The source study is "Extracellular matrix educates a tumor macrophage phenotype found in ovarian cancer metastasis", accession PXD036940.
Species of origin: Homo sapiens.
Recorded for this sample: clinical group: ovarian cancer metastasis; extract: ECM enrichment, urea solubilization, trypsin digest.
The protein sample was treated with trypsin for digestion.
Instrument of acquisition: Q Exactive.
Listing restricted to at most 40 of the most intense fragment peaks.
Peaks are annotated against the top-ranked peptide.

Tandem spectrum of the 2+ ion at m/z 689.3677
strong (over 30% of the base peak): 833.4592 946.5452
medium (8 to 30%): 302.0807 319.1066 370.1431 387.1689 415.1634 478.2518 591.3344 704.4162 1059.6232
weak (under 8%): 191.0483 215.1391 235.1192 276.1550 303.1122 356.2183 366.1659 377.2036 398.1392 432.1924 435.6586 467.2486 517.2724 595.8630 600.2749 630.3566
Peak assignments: y2 276.1550; y3 377.2036; y4 478.2518; y5 591.3344; y6 704.4162; y7 833.4592; y8 946.5452; y9 1059.6232; b1 191.0483; b2 319.1066; b3 432.1924; b2-17 302.0807; b3-17 415.1634; internal-IT 215.1391; internal-LLE 356.2183
Suggested sequence: [Carbamyl]-M[Oxidation]QLLEIITTEK (very likely, 85%)
Mods: carbamylation on the N-terminus and oxidation on M1 | Precursor error: -0.9 ppm | Intensity explained: 86% | Protein: Trifunctional enzyme subunit alpha, mitochondrial (HADHA, P40939) | Order not fixed by the main ion series: E10-K11